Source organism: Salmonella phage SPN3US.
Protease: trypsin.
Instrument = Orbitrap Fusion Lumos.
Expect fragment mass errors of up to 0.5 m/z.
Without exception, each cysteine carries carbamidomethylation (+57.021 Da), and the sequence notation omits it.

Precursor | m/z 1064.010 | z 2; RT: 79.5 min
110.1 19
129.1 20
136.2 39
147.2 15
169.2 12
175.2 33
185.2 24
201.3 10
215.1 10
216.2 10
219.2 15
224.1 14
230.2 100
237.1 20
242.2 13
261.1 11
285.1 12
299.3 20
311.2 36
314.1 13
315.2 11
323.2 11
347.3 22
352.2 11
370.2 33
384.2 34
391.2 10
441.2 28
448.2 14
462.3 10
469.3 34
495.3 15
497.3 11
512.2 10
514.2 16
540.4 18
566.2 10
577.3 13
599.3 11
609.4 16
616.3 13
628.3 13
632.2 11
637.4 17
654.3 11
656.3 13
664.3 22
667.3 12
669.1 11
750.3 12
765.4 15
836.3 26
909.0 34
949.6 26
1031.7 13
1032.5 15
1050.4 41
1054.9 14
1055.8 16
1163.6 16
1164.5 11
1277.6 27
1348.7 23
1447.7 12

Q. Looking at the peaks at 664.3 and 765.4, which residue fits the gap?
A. The distance between the peaks is 101.1, which fits the residue mass of threonine (T), 101.0.

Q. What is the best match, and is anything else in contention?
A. YM(ox)PSGGAVANLTLATSESWR
Posterior probability: 99%

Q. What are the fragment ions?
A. y1 = 175.2; y3 = 448.2; y4 = 577.3; y5 = 664.3; y6 = 765.4; y7 = 836.3; y8 = 949.6; y9 = 1050.4; y10 = 1163.6; y11 = 1277.6; y12 = 1348.7; y13 = 1447.7; y18 2+ = 909.0; b2 = 311.2; b4 = 495.3; b6 = 609.4; y9-H2O = 1032.5; precursor-H2O 2+ = 1054.9; y10 isotope = 1164.5

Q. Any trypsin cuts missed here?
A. No.

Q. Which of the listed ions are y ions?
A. y1, y3, y4, y5, y6, y7, y8, y9, y10, y11, y12, y13 and y18.